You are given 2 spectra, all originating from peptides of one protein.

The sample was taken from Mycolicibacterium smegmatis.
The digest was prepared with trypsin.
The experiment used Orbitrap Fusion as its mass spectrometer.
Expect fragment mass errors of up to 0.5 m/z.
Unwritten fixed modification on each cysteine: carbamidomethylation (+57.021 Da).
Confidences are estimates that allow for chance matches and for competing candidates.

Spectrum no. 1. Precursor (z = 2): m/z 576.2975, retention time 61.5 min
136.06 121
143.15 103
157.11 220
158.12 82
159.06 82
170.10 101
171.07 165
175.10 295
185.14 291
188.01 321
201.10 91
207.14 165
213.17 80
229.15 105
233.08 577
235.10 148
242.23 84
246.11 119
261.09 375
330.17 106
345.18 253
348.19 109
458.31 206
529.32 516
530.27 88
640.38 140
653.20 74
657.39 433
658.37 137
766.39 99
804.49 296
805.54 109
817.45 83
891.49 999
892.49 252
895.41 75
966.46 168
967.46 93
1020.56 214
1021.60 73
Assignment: MESFQALVAR 0.99
Fragment assignments: y8 891.49, a2 233.08, y5 529.32, y6 657.39, b2 261.09, y7 804.49, y1 175.10, y3 345.18, y8 isotope 892.49, y1-H2O 157.11, y9 1020.56, y4 458.31, y6-NH3 640.38, y6 isotope 658.37, y2 246.11, y7 isotope 805.54, b3 348.19, b3-H2O 330.17, y2-NH3 229.15, y5 isotope 530.27, y9 isotope 1021.60

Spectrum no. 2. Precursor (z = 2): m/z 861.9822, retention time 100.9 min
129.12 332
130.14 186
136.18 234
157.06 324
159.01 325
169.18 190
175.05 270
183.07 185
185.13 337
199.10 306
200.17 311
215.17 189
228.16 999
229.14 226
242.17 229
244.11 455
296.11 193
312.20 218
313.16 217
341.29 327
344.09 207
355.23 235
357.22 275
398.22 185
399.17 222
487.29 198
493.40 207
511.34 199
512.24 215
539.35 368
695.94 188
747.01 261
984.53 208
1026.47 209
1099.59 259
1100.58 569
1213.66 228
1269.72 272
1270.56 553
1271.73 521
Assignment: GVALLGIDSVQMPIGPR 0.99
Fragment assignments: b3 228.16, y5 539.35, a2 129.12, b4 341.29, b2 157.06, a3 200.17, y12 1269.72, y1 175.05, y10 1099.59, y3-NH3 312.20, y9 984.53, b6-H2O 493.40, b6 511.34

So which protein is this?
Alcohol dehydrogenase (MSMEG_2079, A0QU52).

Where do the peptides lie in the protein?
MESFQALVAR (1-10), GVALLGIDSVQMPIGPR (264-280).

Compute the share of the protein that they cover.
27 out of 332 residues (8%).